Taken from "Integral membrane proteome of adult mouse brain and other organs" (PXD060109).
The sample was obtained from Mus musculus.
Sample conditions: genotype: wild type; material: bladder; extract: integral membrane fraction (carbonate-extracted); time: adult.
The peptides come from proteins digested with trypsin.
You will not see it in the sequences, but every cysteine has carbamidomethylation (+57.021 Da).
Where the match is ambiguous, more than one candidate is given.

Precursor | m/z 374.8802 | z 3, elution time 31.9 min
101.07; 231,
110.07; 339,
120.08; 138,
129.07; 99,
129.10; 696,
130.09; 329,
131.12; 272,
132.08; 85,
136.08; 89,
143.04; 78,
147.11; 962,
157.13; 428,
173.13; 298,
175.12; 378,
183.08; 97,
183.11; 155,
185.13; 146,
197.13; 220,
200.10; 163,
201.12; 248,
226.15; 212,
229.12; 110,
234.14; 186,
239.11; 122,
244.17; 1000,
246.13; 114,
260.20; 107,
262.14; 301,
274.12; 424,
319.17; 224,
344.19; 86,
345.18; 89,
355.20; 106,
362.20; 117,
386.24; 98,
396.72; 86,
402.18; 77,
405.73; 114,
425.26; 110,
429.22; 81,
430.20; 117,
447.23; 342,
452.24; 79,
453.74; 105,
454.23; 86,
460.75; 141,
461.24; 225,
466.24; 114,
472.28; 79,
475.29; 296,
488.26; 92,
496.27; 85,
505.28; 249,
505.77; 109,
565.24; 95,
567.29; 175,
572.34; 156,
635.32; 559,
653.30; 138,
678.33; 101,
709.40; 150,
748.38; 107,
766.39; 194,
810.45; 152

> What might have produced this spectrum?
LAQTHTNIPK
Chance of being right: 99%

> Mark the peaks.
- 101.07: immonium Q
- 110.07: immonium H
- 129.10: y1-H2O
- 130.09: y1-NH3
- 147.11: y1
- 157.13: a2
- 185.13: b2
- 200.10: int AQ
- 226.15: y2-H2O
- 239.11: int TH
- 244.17: y2
- 355.20: y6++
- 396.72: y7-H2O++
- 405.73: y7++
- 460.75: y8-H2O++
- 461.24: y8-NH3++
- 496.27: y9-H2O++
- 505.28: y9++
- 572.34: y5
- 635.32: b6-NH3
- 709.40: y6
- 748.38: b7-H2O
- 766.39: b7
- 810.45: y7

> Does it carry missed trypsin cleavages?
No site was missed.

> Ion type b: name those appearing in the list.
b2 and b7.

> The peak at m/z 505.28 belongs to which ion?
What appears at m/z 505.28 is y9++, namely the last 9 residues (AQTHTNIPK), charge 2+.